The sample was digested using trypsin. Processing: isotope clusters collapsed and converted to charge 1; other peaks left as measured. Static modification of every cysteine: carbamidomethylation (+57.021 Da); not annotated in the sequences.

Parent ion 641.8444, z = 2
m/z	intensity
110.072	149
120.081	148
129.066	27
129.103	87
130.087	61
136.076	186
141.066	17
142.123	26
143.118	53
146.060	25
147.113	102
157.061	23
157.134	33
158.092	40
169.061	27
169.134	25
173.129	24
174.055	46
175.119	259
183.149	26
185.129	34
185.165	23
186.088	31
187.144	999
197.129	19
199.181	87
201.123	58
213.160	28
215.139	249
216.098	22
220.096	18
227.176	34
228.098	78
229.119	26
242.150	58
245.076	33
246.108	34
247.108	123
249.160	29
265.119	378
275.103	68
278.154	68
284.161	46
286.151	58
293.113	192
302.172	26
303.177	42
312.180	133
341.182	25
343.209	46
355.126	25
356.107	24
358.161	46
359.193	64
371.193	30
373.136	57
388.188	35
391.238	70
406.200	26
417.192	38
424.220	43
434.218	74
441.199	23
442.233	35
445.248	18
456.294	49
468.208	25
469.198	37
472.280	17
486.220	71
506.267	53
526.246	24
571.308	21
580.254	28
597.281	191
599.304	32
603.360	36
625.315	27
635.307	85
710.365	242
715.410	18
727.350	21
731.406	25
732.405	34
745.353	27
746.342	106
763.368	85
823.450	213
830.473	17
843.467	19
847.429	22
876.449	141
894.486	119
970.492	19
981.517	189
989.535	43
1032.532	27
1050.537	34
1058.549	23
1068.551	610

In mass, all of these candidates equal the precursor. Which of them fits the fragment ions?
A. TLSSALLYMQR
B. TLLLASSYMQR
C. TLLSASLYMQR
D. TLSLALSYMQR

The peptide is TLSSALLYMQR (A). Matching the b and y ions to the spectrum gives 11 for A, 6 for B, 7 for C and 8 for D.

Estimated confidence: near certain, 99%
Labelled peaks:
175.119  y1
303.177  y2
434.218  y3
597.281  y4
710.365  y5
823.450  y6
894.486  y7
981.517  y8
1068.551  y9
215.139  b2
302.172  b3
158.092  y1-NH3
286.151  y2-NH3
417.192  y3-NH3
580.254  y4-NH3
1050.537  y9-H2O
197.129  b2-H2O
284.161  b3-H2O
371.193  b4-H2O
442.233  b5-H2O
187.144  a2
157.134  int AL-CO
173.129  int LS-CO
185.129  int AL
199.181  int LL-CO
201.123  int LS
227.176  int LL
228.098  int SSA-H2O
246.108  int SSA
359.193  int LSSA
136.076  imm(Y)